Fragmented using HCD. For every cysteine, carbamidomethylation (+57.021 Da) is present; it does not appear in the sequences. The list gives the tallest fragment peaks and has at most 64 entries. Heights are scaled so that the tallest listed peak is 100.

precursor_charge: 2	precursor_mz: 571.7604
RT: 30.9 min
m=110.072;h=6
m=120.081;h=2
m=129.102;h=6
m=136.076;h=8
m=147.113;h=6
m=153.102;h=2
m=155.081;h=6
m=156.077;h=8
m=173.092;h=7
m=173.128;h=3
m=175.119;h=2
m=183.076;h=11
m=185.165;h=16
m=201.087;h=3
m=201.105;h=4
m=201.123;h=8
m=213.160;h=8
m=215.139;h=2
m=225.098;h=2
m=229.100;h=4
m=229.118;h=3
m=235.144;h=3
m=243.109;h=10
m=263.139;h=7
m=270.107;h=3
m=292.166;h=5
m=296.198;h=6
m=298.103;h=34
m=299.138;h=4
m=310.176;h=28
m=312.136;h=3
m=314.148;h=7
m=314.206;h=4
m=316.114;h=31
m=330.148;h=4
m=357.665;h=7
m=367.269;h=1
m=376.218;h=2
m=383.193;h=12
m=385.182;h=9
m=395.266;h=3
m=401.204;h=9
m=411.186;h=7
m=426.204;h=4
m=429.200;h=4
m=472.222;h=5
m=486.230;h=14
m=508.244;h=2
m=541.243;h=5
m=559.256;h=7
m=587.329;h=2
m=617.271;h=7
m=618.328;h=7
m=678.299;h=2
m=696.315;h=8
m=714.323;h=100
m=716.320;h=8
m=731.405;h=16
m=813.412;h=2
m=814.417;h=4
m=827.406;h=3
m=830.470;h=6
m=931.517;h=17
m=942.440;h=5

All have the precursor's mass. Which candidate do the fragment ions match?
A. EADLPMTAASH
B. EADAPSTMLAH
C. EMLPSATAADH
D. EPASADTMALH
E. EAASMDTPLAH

Final answer: A, EADLPMTAASH.

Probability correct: 99%
Labelled peaks: y7 at 714.323, b3-H2O at 298.103, b3 at 316.114, y5 at 486.230, b2-H2O at 183.076, y2 at 243.109, a4 at 401.204, y4 at 385.182, y1 at 156.077, y7-H2O at 696.315, DL-CO internal at 201.123, y3 at 314.148, a2 at 173.092, b4-H2O at 411.186, y7++ at 357.665, PMTAAS internal at 559.256, y6 at 617.271, immonium H at 110.072, PMTAA internal at 472.222, y9 at 942.440, PMT internal at 330.148, PM-CO internal at 201.105, PM internal at 229.100, b4 at 429.200, y8 at 827.406, b2 at 201.087, PMT-H2O internal at 312.136, DL internal at 229.118, y2-H2O at 225.098, b5-H2O at 508.244